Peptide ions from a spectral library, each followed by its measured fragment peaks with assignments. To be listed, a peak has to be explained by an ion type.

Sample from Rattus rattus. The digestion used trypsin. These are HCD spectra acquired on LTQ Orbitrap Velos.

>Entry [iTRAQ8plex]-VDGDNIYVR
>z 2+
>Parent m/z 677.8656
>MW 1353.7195
Ion m/z	height	assignment
112.087	99	imm. R-NH3
136.076	795	imm. Y
158.092	307	y1-NH3
175.119	1000	y1
257.161	227	y2-NH3
274.187	165	y2
287.099	235	internal GDN
288.083	216	internal DGD
305.209	277	tag ion
391.197	82	internal NIY
402.126	203	internal DGDN
404.278	217	b1
420.223	130	y3-NH3
437.251	139	y3
519.306	184	b2
647.353	80	y5-NH3
664.376	197	y5
691.355	164	b4
805.396	126	b5
ID confidence: 99%

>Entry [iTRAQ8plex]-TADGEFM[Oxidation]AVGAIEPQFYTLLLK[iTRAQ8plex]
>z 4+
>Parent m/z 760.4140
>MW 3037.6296
Ion m/z	height	assignment
136.076	102	imm. Y
228.134	50	internal AVG
242.151	102	internal GAI
305.211	73	tag ion
366.146	47	internal FM[Oxidation]A
371.193	83	internal GAIE
373.188	198	internal PQF
451.315	1000	y1
477.297	54	b2
536.250	97	internal PQFY
564.399	960	y2
592.322	147	b3
637.298	37	internal PQFYT
649.340	67	b4
677.483	477	y3
704.926	50	y9-H2O²⁺
705.430	64	y9-H2O²⁺ isotope
713.932	236	y9²⁺
714.434	268	y9²⁺ isotope
750.387	62	a5
778.385	584	b5
790.565	165	y4
891.616	227	y5
907.442	88	b6-H2O
925.452	518	b6
1054.677	113	y6
1072.486	116	b7
1143.523	249	b8
ID confidence: 99%